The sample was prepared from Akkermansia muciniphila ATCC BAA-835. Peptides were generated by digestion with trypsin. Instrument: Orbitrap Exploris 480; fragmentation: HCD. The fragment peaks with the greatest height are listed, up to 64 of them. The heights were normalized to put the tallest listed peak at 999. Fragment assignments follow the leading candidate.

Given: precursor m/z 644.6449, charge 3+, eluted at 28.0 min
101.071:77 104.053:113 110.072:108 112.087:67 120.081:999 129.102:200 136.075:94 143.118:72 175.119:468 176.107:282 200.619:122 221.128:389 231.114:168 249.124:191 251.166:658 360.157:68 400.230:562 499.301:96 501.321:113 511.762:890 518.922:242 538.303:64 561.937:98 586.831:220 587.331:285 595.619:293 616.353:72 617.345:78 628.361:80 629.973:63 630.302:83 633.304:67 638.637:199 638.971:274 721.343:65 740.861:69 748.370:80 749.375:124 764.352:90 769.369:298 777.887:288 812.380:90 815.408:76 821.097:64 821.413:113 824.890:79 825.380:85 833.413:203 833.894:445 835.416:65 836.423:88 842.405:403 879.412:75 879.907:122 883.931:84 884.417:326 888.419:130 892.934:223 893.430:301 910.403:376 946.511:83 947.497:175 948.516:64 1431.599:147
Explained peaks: 112.087 immonium R-NH3, 120.081 immonium F, 136.075 immonium Y, 175.119 y1+, 221.128 a2+, 231.114 b2-H2O+, 249.124 b2+, 251.166 y4++, 360.157 b3-H2O+, 501.321 y4+, 511.762 y8++, 518.922 y13+++, 561.937 y14+++, 595.619 y15+++, 616.353 y5+, 638.637 prec-H2O+++, 638.971 prec-NH3+++, 740.861 y12-NH3++, 749.375 y12++, 769.369 y13-NH3++, 777.887 y13++, 833.894 y14-NH3++, 842.405 y14++, 879.412 b15++, 879.907 b15++ isotope, 883.931 y15-H2O++, 884.417 y15-NH3++, 892.934 y15++, 893.430 y15++ isotope, 910.403 b8+, 1431.599 b12+
Rank 1: FTEGGFRDWGYDVARR (high)
Mods: none | Monoisotopic mass: 1930.9074 Da | Explained intensity: 68% | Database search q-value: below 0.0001 | Protein match: Isocitrate dehydrogenase [NADP] (Amuc_1880, B2UN83) | Location: 237-252 | Species: Akkermansia muciniphila